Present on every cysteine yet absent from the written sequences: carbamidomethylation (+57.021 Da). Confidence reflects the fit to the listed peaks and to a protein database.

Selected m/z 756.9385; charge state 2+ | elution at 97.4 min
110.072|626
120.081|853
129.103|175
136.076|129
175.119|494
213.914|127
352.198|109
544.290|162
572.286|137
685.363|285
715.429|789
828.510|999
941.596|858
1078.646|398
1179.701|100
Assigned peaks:
m/z 175.119: y1
m/z 715.429: y6
m/z 828.510: y7
m/z 941.596: y8
m/z 1078.646: y9
m/z 1179.701: y10
m/z 572.286: b5
m/z 685.363: b6
m/z 544.290: a5
m/z 352.198: internal THL
m/z 110.072: immonium H
m/z 120.081: immonium F
Proposed peptide: VSFTHLIGWALIR, probability 99%
Formula: C73H113N19O16 | Calculated monoisotopic mass: 1511.8613 Da | Bonds covered: 6 of 12 | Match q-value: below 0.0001 | Observed mass: 1511.862 Da

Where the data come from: organism=Microbacterium sp. The proteins underwent trypsin digestion. Measurements were performed with Q Exactive HF as the instrument.